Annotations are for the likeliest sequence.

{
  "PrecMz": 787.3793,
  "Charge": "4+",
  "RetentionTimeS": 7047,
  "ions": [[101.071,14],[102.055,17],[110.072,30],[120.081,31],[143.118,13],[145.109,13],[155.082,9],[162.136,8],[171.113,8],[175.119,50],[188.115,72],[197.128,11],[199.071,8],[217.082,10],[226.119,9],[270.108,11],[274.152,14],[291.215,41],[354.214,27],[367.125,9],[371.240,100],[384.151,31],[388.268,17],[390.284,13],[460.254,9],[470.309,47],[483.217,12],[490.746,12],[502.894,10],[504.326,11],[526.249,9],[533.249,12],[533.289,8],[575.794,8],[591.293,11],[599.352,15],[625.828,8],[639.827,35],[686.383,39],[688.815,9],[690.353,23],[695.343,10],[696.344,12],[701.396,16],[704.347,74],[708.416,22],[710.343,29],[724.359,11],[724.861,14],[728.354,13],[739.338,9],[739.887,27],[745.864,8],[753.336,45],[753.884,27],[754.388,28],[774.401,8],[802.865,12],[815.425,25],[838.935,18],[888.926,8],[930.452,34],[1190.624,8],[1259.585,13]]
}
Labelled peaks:
175.119  y1
371.240  y3
470.309  y4
599.352  y5
686.383  y6
815.425  y7
930.452  y8
1259.585  y12
274.152  b1
774.401  b5
688.815  b10++
753.336  b11++
802.865  b12++
354.214  y3-NH3
490.746  b7-H3PO4++
575.794  b9-H3PO4++
639.827  b10-H3PO4++
704.347  b11-H3PO4++
753.884  b12-H3PO4++
838.935  b14-H3PO4++
143.118  int(LG-CO)
171.113  int(LG)
197.128  int(VP)
199.071  int(ES-H2O)
217.082  int(ES)
101.071  immonium Q
102.055  immonium E
110.072  immonium H
145.109  tag ion
754.388  b12-H3PO4++ 13C
Proposed sequence: (itraq4)-EWASRHS(ph)LGQEVIGIGGSQDESEVPVR
Assignment confidence: 0.90
Alternatives: (itraq4)-EWAS(ph)RHSLGQEVIGIGGSQDESEVPVR (0.05)
Positional isomers that this scan does not fully resolve.
Mods: an iTRAQ 4-plex tag on the N-terminus and phosphorylation on S7; Molecular formula: C128[13C]3H209N39[15N]O48P; Monoisotopic mass: 3145.4952 Da; Intensity explained: 58%; Cleavages seen: 13 of 26; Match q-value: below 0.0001; Precursor neutral mass: 3145.488 Da; Order not fixed by the main ion series: W2-R5, H6-Q10, I13-I15, G16-Q19, P25-V26

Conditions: The analysed material came from Mus musculus. Conditions of this sample: material: primary astrocytes; extract: singly phosphorylated peptides; fraction: 2. For digestion, trypsin was used. The instrument used was Q Exactive.